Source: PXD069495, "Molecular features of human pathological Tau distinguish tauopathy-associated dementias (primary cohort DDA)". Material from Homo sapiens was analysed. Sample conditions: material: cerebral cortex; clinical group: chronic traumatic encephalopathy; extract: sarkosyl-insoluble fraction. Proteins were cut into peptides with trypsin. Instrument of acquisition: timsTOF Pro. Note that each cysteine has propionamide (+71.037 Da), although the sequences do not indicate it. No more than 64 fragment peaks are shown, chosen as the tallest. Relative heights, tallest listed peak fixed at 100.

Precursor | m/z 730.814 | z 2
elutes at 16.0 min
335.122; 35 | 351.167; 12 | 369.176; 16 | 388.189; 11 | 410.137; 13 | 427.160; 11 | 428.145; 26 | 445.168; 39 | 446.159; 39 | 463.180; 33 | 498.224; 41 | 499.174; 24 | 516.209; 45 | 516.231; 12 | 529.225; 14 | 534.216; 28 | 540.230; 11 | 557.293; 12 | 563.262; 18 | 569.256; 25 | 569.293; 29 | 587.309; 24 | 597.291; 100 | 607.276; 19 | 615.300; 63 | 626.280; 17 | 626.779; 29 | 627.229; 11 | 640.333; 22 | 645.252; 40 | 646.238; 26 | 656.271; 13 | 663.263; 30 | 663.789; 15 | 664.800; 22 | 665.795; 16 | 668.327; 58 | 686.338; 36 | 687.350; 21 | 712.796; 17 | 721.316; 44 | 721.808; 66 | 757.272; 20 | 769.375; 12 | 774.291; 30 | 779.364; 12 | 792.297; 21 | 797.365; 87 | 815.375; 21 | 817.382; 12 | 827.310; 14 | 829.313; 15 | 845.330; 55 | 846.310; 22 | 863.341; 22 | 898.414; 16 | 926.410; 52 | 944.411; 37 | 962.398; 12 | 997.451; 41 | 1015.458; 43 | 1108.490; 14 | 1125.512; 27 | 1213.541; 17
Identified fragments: 335.122 y4+, 369.176 b3-H2O+, 428.145 y5-H2O+, 446.159 y5+, 498.224 b4-H2O+, 499.174 y6-H2O+, 516.231 b4+, 587.309 a5+, 597.291 b5-H2O+, 607.276 b11++, 615.300 b5+, 626.779 b12-H2O++, 646.238 y7+, 668.327 b6-H2O+, 686.338 b6+, 721.808 p-H2O++, 757.272 y8-H2O+, 797.365 b7-H2O+, 815.375 b7+, 846.310 y9+, 926.410 b8-H2O+, 944.411 b8+, 997.451 b9-H2O+, 1015.458 b9+, 1108.490 b10-H2O+, 1213.541 b11+
Call: EKEEVAEEAQ[-17.0265]SGGD [medium, 75%]
Measured neutral mass: 1459.613 Da